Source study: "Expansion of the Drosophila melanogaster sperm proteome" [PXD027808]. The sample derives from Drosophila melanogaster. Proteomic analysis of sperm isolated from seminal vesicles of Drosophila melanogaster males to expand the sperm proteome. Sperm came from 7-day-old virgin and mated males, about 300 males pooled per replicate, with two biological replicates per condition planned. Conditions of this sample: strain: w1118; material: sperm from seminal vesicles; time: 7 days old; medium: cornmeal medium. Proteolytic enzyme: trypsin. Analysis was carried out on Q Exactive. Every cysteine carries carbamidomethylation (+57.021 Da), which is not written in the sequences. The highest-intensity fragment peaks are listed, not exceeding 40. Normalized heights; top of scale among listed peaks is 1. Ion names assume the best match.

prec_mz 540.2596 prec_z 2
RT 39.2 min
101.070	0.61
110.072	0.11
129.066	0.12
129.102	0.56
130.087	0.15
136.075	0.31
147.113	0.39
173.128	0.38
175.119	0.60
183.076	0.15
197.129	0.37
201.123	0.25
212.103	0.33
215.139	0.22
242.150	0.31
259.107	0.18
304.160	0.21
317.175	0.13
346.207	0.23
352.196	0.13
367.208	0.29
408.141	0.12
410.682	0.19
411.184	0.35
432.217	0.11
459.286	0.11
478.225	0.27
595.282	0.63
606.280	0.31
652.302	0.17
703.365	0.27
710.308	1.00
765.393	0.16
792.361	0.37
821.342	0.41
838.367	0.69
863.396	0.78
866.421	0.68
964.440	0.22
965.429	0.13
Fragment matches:
a2: 101.070
b2: 129.066
Imm-Y: 136.075
y1: 175.119
b3: 242.150
y2: 304.160
b4-H2O: 352.196
y6-H2O^2: 410.682
y3: 432.217
y4: 595.282
y5: 710.308
y6-NH3: 821.342
y6: 838.367
Proposed sequence: GALQDYQER
Chance of being right: 0.99
Intensity explained: 41% | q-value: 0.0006 | Observed mass: 1078.505 Da | Order not fixed by the main ion series: G1-A2